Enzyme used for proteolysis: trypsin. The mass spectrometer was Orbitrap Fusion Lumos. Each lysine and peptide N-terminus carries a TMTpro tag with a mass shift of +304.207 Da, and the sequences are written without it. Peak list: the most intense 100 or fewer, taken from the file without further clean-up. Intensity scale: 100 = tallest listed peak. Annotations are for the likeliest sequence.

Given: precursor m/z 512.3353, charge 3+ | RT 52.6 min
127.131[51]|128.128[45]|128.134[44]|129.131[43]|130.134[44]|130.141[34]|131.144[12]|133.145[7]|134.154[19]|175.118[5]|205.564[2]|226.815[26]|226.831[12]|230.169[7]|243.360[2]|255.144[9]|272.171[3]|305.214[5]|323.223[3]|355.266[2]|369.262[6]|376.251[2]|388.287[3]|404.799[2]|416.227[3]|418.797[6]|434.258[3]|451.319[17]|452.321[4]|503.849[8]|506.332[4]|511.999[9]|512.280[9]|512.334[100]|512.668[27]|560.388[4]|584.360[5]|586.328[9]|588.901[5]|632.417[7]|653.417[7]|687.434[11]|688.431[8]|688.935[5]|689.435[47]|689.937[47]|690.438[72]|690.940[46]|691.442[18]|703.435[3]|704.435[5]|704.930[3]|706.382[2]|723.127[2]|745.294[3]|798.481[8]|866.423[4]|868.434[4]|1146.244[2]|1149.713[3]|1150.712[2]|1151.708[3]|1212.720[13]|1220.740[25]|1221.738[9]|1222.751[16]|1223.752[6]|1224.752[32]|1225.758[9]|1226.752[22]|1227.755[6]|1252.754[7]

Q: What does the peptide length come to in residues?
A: 9 amino acid residues.

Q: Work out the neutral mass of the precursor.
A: From (m/z − 1.00728) × 3 we get 1533.984 Da.

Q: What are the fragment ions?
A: y1 +R at 175.118, y2 +P at 272.171, y4 +GS at 416.227, y6 +GI at 586.328, y8 +VI at 798.481, b1++ +K at 369.262, b2++ +V at 418.797, b4++ +IG at 503.849, b5++ +I at 560.388, b6++ +G at 588.901, b7++ +S at 632.417, y2-NH3 at 255.144, precursor-H2O+++ at 506.332, precursor+++ at 512.334, whole tag at 305.214, tag reporter at 127.131, tag reporter at 128.128, tag reporter at 128.134, tag reporter at 129.131, tag reporter at 130.134, tag reporter at 130.141, tag reporter at 131.144, tag reporter at 133.145, tag reporter at 134.154, precursor+++ 13C at 512.668

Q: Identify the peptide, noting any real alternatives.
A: KVIGIGSPR [0.99]

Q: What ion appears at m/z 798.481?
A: For m/z 798.481, the assignment is y8: the last 8 residues (VIGIGSPR), charge 1+.

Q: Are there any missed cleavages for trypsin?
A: Yes, 1; the enzyme did not cut after K1.